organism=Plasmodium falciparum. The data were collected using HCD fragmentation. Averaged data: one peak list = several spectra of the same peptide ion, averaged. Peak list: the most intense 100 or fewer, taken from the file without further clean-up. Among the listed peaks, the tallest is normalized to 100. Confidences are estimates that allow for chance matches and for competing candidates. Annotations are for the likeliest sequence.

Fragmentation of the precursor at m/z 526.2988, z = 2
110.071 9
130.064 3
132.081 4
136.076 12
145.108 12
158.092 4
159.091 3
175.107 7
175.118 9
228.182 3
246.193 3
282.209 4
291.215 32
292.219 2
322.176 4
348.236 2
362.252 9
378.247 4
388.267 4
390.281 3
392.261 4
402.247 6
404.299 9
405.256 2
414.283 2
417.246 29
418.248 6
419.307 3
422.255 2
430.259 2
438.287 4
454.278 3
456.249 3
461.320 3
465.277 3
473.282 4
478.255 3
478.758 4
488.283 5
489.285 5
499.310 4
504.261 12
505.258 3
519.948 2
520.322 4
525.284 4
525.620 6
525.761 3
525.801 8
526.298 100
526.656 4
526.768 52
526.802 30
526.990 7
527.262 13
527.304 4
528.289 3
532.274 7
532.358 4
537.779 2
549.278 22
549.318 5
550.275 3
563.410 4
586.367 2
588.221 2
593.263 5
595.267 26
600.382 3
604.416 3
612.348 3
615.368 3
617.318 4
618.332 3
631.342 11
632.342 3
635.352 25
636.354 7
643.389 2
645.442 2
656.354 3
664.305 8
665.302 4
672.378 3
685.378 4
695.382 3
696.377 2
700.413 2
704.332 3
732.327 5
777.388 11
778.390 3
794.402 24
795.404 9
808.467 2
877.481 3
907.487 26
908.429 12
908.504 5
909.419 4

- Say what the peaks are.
  175.118: y1, 417.246: y3, 532.274: y4, 631.342: y5, 794.402: y6, 520.322: b3, 635.352: b4, 877.481: b6, 158.092: y1-NH3, 526.298: prec^2, 136.076: Y immonium, 145.108: intact tag, 418.248: y3+i, 526.802: prec^2+i, 527.304: prec^2+2i, 632.342: y5+i, 636.354: b4+i, 795.404: y6+i

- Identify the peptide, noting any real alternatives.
  (itraq4)-LYVDIER
Confidence: confident, 99%

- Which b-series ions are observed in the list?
  b3, b4 and b6.

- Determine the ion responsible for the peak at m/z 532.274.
  At m/z 532.274 the ion is y4, which denotes the last 4 residues (DIER), charge 1+.

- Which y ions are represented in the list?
  y1, y3, y4, y5 and y6.